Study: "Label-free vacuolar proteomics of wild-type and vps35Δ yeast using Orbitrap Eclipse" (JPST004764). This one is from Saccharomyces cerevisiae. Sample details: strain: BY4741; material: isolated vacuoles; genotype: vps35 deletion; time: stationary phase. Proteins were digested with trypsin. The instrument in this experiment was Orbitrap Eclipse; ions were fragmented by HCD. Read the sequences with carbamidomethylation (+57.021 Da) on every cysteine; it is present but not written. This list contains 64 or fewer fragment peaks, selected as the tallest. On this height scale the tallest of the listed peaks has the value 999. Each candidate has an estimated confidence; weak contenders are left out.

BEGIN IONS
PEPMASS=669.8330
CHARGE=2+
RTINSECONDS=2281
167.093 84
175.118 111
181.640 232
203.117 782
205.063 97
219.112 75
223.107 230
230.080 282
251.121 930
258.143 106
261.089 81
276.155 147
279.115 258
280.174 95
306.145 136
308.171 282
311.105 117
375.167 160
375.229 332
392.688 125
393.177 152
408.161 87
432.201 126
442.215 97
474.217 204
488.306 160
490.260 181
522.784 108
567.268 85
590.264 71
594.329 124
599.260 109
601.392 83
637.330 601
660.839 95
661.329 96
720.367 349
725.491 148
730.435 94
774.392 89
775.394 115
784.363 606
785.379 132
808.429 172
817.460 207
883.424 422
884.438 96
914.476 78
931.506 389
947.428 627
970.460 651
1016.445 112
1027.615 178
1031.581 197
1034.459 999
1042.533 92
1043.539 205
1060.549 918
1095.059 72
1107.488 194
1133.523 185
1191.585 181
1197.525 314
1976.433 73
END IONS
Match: FMENSELLVEK
Posterior probability: 99%
Theoretical neutral mass: 1337.6537 Da; Share of listed intensity explained: 33%; Backbone bonds with an ion: 9 of 10; From protein: Uncharacterized oxidoreductase YKL107W (YKL107W, P34251); Protein's organism: Saccharomyces cerevisiae; Stretches of unproven order: E10-K11
Peak labels: 251.121 a2, 258.143 y2-H2O, 276.155 y2, 279.115 b2, 375.229 y3, 408.161 b3, 488.306 y4, 601.392 y5, 661.329 precursor-NH3 2+, 730.435 y6, 817.460 y7, 914.476 y8-NH3, 931.506 y8, 947.428 b8-NH3, 1042.533 y9-H2O, 1043.539 y9-NH3, 1060.549 y9, 1191.585 y10